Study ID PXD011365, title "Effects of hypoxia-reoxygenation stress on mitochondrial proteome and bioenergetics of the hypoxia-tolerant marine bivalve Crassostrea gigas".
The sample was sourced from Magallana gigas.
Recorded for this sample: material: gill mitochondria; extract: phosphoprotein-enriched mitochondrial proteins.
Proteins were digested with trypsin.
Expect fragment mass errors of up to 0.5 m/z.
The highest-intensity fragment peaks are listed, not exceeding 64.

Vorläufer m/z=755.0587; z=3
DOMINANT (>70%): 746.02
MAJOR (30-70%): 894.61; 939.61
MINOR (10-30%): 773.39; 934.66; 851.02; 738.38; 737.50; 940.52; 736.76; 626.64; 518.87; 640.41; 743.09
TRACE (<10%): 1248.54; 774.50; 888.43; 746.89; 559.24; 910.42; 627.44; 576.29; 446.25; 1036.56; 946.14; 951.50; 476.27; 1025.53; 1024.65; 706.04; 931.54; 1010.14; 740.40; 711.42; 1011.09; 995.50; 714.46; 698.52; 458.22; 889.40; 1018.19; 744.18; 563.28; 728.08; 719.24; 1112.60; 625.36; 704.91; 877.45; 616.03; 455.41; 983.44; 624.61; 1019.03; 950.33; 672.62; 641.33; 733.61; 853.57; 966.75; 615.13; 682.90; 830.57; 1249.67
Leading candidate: GGTFISPIPLEDPPSDPVAPTR
Reliability: 90%
Modified residues: none | Molecular formula: C102H159N25O33 | Precursor error: +0.5 ppm | Intensity explained: 58% | Backbone bonds with an ion: 10 of 21 | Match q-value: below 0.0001 | Stretches of unproven order: G1-T3, F4-I5, P7-I8, P9-L10, P14-D16, P17-V18, A19-R22
What each peak is:
746.02  y(14)²⁺
894.61  y(17)²⁺
939.61  y(9)
773.39  b(8)
851.02  y(16)²⁺
738.38  y(7)-NH3
940.52  y(9)+i
518.87  y(10)²⁺
640.41  y(6)
774.50  b(8)+i
910.42  b(18)²⁺
576.29  y(11)²⁺
1036.56  y(10)
476.27  b(5)
1024.65  y(19)²⁺
458.22  b(5)-H2O
563.28  b(6)
1112.60  b(11)
983.44  b(10)
641.33  y(6)+i